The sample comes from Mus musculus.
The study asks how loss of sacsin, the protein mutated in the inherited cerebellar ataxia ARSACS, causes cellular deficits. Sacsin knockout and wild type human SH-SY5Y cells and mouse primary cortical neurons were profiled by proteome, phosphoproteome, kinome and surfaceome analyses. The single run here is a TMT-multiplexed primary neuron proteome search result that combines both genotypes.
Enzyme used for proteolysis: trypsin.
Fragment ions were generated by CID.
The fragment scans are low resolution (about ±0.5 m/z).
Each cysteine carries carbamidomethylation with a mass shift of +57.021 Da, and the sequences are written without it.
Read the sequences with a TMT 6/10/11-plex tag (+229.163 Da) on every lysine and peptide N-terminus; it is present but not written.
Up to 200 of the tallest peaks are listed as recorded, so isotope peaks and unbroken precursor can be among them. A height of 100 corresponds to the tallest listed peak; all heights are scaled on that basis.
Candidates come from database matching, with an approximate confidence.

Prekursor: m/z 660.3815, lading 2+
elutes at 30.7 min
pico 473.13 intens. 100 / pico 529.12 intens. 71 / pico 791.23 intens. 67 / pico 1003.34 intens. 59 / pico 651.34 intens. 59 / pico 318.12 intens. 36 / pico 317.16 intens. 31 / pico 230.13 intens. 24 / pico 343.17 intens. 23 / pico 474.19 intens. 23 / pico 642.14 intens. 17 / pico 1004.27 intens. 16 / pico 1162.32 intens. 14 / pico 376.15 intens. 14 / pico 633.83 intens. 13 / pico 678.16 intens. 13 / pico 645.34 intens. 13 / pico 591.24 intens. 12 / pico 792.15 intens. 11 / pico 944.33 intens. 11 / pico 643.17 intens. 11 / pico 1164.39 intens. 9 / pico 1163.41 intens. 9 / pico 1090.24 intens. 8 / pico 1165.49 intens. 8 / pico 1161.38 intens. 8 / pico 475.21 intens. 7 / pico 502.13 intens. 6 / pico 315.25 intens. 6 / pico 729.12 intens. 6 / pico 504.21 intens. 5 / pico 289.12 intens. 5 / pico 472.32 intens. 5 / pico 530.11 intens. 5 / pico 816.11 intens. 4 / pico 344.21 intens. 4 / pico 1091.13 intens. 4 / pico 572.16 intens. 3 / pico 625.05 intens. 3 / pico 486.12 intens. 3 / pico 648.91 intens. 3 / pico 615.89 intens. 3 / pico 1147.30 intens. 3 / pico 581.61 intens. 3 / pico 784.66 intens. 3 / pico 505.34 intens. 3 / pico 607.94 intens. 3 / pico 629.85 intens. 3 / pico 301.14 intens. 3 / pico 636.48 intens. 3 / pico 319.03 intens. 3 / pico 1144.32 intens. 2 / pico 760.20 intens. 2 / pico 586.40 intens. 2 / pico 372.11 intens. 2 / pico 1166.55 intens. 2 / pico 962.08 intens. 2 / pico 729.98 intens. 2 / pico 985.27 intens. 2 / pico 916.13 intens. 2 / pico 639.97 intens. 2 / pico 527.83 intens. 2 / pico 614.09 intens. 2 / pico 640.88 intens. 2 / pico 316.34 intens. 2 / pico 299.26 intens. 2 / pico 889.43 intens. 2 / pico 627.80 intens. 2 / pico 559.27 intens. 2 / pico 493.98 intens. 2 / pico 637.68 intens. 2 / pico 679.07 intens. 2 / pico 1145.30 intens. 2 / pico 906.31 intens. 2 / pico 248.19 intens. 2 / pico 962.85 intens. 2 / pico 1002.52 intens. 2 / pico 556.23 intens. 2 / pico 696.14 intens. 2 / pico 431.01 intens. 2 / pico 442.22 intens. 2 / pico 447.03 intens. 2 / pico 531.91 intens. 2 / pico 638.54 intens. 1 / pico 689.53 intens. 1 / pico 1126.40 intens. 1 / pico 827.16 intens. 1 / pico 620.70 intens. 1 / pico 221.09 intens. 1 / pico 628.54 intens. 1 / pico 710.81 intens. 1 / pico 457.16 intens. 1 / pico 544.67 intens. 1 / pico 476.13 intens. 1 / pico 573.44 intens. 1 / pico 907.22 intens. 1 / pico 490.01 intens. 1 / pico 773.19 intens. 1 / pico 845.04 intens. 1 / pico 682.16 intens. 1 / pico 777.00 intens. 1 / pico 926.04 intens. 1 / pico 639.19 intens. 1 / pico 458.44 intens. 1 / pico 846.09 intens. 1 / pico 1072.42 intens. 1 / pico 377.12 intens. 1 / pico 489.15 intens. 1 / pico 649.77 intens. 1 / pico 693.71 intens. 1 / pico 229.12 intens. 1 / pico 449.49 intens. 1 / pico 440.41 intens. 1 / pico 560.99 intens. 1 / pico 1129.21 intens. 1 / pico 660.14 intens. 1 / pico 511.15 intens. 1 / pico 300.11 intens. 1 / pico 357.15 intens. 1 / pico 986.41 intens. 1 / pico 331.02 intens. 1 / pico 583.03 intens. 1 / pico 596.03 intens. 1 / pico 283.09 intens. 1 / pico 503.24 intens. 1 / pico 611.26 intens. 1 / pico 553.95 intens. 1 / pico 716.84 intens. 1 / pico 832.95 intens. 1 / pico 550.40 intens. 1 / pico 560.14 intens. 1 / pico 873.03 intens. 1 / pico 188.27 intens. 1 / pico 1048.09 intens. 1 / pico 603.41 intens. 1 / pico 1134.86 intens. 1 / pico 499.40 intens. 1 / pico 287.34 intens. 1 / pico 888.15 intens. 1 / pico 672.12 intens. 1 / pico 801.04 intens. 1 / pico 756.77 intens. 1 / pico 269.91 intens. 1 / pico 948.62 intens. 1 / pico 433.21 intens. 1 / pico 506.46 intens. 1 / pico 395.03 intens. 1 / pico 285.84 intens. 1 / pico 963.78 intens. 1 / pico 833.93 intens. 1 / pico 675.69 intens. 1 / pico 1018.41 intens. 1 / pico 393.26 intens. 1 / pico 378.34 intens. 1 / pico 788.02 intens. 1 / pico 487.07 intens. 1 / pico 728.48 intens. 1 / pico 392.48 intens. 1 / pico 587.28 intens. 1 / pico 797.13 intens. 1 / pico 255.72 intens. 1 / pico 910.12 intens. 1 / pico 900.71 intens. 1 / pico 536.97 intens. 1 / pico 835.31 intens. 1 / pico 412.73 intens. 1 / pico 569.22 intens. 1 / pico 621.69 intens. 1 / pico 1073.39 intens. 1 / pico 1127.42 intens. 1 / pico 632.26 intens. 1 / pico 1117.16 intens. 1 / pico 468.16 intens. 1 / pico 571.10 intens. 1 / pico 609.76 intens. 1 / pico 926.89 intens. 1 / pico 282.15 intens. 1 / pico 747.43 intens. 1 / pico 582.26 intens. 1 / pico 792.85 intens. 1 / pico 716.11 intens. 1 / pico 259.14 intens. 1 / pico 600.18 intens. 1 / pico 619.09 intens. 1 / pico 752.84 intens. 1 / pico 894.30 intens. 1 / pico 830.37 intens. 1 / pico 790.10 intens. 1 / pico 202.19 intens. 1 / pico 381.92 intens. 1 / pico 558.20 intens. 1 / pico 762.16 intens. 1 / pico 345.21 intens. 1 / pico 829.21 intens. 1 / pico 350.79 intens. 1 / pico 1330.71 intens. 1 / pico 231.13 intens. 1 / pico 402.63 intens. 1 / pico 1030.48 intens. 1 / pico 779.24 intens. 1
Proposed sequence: SPDLSSQK (confidence 0.99)
Modifications: only the fixed ones | Monoisotopic mass: 1318.7498 Da | Bonds covered: 6 of 7 | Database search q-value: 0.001 | Organism: Mus musculus | Precursor neutral mass: 1318.748 Da
Peak labels: b3 (529.12); y5 (791.23); y7 (1003.34); parent-H2O^2 (651.34); b1 (317.16); b4 (642.14); y7+i (1004.27); y1 (376.15); y4 (678.16); y3 (591.24); y5+i (792.15); b7 (944.33); y7^2 (502.13); b5 (729.12); y2 (504.21); a1 (289.12); b3+i (530.11); b6 (816.11); y2-H2O (486.12); b5+i (729.98); y7-H2O (985.27); y4+i (679.07); y1+i (377.12); y7-H2O+i (986.41); y2-H2O+i (487.07)